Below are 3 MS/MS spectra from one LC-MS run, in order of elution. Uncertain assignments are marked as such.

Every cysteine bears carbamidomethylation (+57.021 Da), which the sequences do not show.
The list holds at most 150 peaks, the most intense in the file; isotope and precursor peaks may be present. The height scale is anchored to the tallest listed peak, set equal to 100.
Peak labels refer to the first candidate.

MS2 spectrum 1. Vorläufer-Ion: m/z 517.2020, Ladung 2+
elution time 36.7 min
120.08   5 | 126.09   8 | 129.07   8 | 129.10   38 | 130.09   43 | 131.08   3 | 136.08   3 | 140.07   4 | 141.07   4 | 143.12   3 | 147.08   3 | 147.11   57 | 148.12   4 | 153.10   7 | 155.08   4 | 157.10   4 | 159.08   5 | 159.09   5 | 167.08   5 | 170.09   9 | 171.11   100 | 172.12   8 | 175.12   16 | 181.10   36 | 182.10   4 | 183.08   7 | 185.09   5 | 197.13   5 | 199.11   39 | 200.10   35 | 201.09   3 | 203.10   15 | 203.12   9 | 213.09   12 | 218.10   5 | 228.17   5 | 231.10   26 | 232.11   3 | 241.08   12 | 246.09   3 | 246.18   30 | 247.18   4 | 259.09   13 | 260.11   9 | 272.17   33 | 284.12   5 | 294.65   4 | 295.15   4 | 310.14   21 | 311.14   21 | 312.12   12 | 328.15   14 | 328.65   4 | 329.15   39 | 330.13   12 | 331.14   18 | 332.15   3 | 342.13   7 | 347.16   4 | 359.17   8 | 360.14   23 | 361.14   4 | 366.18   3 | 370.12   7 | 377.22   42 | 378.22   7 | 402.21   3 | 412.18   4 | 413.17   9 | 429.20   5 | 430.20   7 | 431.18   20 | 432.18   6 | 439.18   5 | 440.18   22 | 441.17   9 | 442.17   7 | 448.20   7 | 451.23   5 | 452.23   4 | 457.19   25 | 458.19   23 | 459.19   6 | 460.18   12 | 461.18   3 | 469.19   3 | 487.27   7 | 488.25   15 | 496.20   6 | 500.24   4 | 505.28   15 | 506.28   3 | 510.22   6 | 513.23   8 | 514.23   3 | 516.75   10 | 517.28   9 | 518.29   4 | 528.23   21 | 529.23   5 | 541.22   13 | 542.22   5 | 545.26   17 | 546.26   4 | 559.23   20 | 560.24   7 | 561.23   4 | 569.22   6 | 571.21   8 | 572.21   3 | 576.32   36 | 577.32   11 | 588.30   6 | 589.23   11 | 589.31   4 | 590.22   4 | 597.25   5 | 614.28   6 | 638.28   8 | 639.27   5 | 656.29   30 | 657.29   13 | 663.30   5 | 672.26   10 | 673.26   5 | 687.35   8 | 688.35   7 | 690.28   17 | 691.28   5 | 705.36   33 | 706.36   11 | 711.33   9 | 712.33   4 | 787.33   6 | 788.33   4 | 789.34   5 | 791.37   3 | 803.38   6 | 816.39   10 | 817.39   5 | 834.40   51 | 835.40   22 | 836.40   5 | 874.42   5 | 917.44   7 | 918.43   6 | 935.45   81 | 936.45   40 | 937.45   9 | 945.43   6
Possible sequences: none found

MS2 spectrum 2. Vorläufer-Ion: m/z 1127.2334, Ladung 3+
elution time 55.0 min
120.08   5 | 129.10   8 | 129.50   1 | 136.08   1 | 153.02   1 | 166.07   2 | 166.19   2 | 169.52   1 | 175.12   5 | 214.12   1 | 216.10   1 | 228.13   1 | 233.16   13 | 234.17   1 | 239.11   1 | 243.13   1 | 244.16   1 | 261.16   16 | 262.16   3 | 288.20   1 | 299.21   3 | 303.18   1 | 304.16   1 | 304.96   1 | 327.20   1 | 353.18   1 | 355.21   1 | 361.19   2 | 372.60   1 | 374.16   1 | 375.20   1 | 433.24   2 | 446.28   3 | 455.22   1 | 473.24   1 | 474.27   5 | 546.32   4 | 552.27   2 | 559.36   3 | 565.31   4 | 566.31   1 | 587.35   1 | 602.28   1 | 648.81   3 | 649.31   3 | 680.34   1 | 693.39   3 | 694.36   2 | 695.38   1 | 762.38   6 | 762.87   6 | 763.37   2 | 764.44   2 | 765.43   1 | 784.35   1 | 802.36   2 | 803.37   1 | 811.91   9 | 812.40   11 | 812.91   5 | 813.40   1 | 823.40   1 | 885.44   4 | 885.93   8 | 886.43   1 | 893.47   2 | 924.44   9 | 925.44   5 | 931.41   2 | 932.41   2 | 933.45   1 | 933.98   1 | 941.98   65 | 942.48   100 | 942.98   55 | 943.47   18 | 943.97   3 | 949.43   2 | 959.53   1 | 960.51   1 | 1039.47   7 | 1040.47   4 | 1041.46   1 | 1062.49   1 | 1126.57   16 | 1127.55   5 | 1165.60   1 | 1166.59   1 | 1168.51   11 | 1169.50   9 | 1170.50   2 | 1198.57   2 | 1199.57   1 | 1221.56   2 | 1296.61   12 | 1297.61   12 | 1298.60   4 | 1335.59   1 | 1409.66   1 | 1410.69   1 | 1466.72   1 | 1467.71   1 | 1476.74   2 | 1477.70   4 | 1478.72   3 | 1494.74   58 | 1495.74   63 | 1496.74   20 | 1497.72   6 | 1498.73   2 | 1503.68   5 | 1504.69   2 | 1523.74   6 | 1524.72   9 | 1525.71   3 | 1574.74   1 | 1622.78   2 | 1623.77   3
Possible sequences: not identified

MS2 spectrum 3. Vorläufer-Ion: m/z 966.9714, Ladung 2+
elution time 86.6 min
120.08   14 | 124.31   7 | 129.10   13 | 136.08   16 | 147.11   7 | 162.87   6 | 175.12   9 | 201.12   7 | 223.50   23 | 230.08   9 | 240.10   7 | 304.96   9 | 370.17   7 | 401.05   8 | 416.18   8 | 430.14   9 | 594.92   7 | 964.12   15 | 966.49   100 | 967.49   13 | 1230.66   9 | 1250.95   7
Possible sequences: not identified

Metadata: Organism(s): Mus musculus. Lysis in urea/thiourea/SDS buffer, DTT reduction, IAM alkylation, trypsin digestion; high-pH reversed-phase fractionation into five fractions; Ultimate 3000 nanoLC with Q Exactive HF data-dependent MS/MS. Sample conditions: material: male germ cells; time: round spermatids; fraction: fraction 1. Cleavage enzyme: trypsin. Instrument used: Q Exactive HF. Fragmentation used: HCD.